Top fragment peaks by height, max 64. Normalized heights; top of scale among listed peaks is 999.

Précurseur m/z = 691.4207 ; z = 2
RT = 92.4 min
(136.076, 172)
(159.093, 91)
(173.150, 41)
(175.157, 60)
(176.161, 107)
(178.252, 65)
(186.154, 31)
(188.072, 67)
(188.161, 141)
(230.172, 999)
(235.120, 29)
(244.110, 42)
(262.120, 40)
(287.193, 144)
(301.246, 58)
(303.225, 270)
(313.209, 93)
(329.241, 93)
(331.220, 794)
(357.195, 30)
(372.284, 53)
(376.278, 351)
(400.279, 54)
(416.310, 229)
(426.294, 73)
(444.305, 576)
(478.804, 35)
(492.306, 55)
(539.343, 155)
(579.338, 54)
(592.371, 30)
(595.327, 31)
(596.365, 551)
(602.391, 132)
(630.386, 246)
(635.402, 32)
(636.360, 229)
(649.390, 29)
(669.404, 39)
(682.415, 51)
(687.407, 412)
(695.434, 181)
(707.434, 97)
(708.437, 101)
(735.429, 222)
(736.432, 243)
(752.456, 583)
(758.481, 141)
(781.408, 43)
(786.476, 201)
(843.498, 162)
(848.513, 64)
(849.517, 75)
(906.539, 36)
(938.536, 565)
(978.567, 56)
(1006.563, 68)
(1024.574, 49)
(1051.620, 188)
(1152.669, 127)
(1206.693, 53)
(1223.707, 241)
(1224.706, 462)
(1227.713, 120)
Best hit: [+229.1629]-TIWGVGYK[+229.1629] (secure)
Modified residues: a TMT 6/10/11-plex tag on the N-terminus and a TMT 6/10/11-plex tag on K8; Monoisotopic mass: 1380.8171 Da; Precursor mass error: +7.0 ppm; Bond coverage: 7 of 7; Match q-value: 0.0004; Protein: Stage 0 sporulation protein A homolog (Dhaf_2286, B8FSV6); Residues: 216-223; Stretches of unproven order: none
What each peak is: 136.076 Imm-Y | 159.093 Imm-W | 230.172 whole tag | 244.110 int. WG | 303.225 a1+ | 331.220 b1+ | 357.195 int. IWG | 376.278 y1+ | 416.310 a2+ | 426.294 b2-H2O+ | 444.305 b2+ | 539.343 y2+ | 579.338 y3-NH3+ | 596.365 y3+ | 602.391 a3+ | 630.386 b3+ | 682.415 prec-H2O++ | 687.407 b4+ | 695.434 y4+ | 735.429 y5-NH3+ | 752.456 y5+ | 758.481 a5+ | 786.476 b5+ | 843.498 b6+ | 938.536 y6+ | 978.567 a7+ | 1006.563 b7+ | 1051.620 y7+

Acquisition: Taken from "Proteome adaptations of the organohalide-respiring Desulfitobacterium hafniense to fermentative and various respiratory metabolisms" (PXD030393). The analysed material came from Desulfitobacterium hafniense DCB-2. Sample details: strain: DCB-2; material: cells; extract: OFF-Gel peptide fraction; fraction: 12. Cleaved with trypsin. Acquisition details: instrument Orbitrap Fusion Lumos, fragmentation HCD.